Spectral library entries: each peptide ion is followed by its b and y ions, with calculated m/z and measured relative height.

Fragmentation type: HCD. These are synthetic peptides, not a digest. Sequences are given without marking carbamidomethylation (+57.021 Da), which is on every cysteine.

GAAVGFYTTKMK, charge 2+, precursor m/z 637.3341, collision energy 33
129.066 225 b2
147.113 67 y1
200.103 999 b3
278.153 88 y2
299.171 86 b4
356.193 35 b5
386.207 15 y6++
406.248 101 y3
459.741 41 y7++
488.252 135 y8++
503.261 18 b6
507.296 105 y4
537.786 176 y9++
573.305 97 y10++
608.344 190 y5
608.823 23 y11++
666.325 8 b7
767.372 5 b8
771.407 300 y6
868.420 4 b9
918.475 175 y7
975.497 951 y8
996.515 5 b10
1074.565 148 y9
1127.555 15 b11
1145.602 52 y10

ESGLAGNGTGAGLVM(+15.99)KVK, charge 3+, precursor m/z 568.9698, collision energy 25
147.113 16 y1
217.082 23 b2
246.181 4 y2
274.103 30 b3
374.276 4 y3
387.187 15 b4
395.746 3 y7++
458.225 4 b5
459.776 15 y9++
510.300 14 y10++
521.312 10 y4
538.810 65 y11++
595.832 63 y12++
620.380 13 y5
624.342 837 y13++
659.861 999 y14++
716.403 50 y15++
744.914 198 y16++
779.898 10 b17++
788.430 40 y17++
790.486 27 y7
861.523 10 y8
918.544 32 y9
1019.592 5 y10
1076.613 5 y11

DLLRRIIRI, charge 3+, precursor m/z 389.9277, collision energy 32
132.102 191 y1
229.118 365 b2
257.689 62 y4++
288.203 500 y2
327.706 645 b5++
335.740 308 y5++
401.287 999 y3
413.790 221 y6++
470.332 303 y7++
514.371 656 y4

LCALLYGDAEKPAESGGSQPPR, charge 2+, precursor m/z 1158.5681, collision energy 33
175.119 37 y1
274.122 133 b2
345.159 774 b3
369.224 202 y3
458.243 397 b4
571.327 90 b5
698.358 64 y7
734.391 71 b6
785.390 151 y8
791.876 59 y16++
873.408 135 y17++
906.439 26 b8
914.433 53 y9
929.950 96 y18++
977.476 36 b9
985.470 64 y10
986.492 54 y19++
1022.011 86 y20++
1082.522 999 y11
1102.026 59 y21++
1106.519 37 b10
1210.617 268 y12
1339.660 126 y13
1410.697 248 y14
1525.724 92 y15
1582.746 435 y16
1618.778 29 b15
1745.809 293 y17
1858.893 61 y18

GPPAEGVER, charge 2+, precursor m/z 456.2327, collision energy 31
155.081 269 b2
175.119 39 y1
252.134 36 b3
323.171 18 b4
379.196 71 y7++
427.722 70 y8++
452.214 44 b5
460.251 95 y4
589.294 63 y5
660.331 91 y6
757.384 999 y7

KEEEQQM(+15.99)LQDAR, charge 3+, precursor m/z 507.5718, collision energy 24
175.119 43 y1
245.124 53 y4++
246.156 399 y2
258.145 31 b2
258.619 2 b4++
301.666 81 y5++
322.648 119 b5++
361.183 425 y3
375.184 119 y6++
386.677 297 b6++
387.187 120 b3
439.213 119 y7++
460.195 711 b7++
489.242 999 y4
503.243 63 y8++
516.230 126 b4
516.737 54 b8++
567.764 14 y9++
580.766 15 b9++
602.326 788 y5
632.285 11 y10++
638.280 16 b10++
644.289 221 b5
696.807 4 y11++
749.361 294 y6
772.347 249 b6
877.420 32 y7
919.383 159 b7
1032.467 37 b8

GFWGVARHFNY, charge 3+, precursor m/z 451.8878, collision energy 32
182.081 515 y1
205.097 387 b2
296.124 330 y2
404.198 42 y6++
443.193 70 y3
453.733 176 y7++
482.243 557 y8++
575.283 497 y9++
580.251 120 y4
736.353 199 y5
807.390 718 y6
906.458 235 y7
963.480 999 y8

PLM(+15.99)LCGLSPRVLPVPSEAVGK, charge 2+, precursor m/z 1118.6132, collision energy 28
147.113 46 y1
204.134 307 y2
211.144 62 b2
303.203 320 y3
358.180 345 b3
374.240 306 y4
471.264 121 b4
503.282 110 y5
631.294 103 b5
677.373 35 b12++
687.367 999 y7
725.899 27 b13++
775.433 132 b14++
801.400 139 b7
867.476 36 b16++
883.485 387 y17++
883.488 387 y9
888.432 138 b8
931.997 93 b17++
940.027 58 y18++
967.516 339 b18++
996.572 78 y10
1013.545 164 y19++
1017.050 323 b19++
1045.560 163 b20++
1070.087 56 y20++
1095.641 31 y11
1240.654 28 b11
1348.795 206 y13
1353.738 285 b12
1435.827 183 y14
1548.911 27 y15
1549.859 469 b14
1605.932 117 y16
1765.963 70 y17
1862.987 29 b17
1879.047 39 y18
1934.024 36 b18

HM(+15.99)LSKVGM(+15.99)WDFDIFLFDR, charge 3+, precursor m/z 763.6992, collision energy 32
175.119 553 y1
243.112 192 b4++
285.102 358 b2
290.146 81 y2
437.214 355 y3
550.298 394 y4
609.276 263 b10++
697.367 999 y5
740.323 279 b12++
810.451 692 y6
925.478 745 y7
1002.998 222 y16++
1072.546 717 y8
1076.516 269 y17++
1187.573 592 y9
1373.652 437 y10
1577.709 68 y12

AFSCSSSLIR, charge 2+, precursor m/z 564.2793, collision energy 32
175.119 166 y1
219.113 272 b2
288.203 23 y2
306.145 33 b3
401.287 20 y3
411.711 23 y7++
488.319 94 y4
575.351 225 y5
662.383 630 y6
822.414 380 y7
909.446 999 y8

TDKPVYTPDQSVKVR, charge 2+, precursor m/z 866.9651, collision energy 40
175.119 287 y1
217.082 52 b2
274.187 67 y2
345.177 89 b3
402.282 113 y3
442.230 90 b4
464.764 86 y8++
501.351 67 y4
515.288 28 y9++
541.298 33 b5
588.383 108 y5
694.880 14 y12++
704.361 19 b6
716.441 999 y6
831.468 106 y7
928.521 918 y8
1029.569 357 y9
1192.632 566 y10
1291.700 184 y11
1388.753 634 y12